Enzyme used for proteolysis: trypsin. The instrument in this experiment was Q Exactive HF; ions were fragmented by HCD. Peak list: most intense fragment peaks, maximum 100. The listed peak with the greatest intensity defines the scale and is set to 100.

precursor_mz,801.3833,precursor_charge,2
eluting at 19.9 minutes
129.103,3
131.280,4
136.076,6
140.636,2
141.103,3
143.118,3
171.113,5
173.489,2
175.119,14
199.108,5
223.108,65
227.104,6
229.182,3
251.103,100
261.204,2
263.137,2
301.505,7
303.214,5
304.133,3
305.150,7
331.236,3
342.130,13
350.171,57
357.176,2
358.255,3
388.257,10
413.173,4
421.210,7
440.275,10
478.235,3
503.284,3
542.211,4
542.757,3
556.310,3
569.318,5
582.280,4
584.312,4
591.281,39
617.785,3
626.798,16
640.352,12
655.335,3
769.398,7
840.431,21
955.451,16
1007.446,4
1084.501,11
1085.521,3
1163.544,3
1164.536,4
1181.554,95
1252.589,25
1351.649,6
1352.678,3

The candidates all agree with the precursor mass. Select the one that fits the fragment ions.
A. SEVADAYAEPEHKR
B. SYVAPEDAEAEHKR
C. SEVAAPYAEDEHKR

Choose B, SYVAPEDAEAEHKR.

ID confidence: 99%
Ion assignments:
b2+ 251.103
y10+ 1181.554
a2+ 223.108
b3+ 350.171
y10++ 591.281
y11+ 1252.589
y7+ 840.431
y11++ 626.798
y8+ 955.451
y1+ 175.119
internal PED 342.130
y5+ 640.352
y9+ 1084.501
y3+ 440.275
b4+ 421.210
y6+ 769.398
imm Y 136.076
internal PE 227.104
y12+ 1351.649
y4+ 569.318
internal PE-CO 199.108
internal VA 171.113
y2+ 303.214
y10-H2O++ 582.280
y10-NH3+ 1164.536
internal PEDAE 542.211
y8++ 478.235
y10-H2O+ 1163.544
y9++ 542.757
internal VA-CO 143.118
internal YV 263.137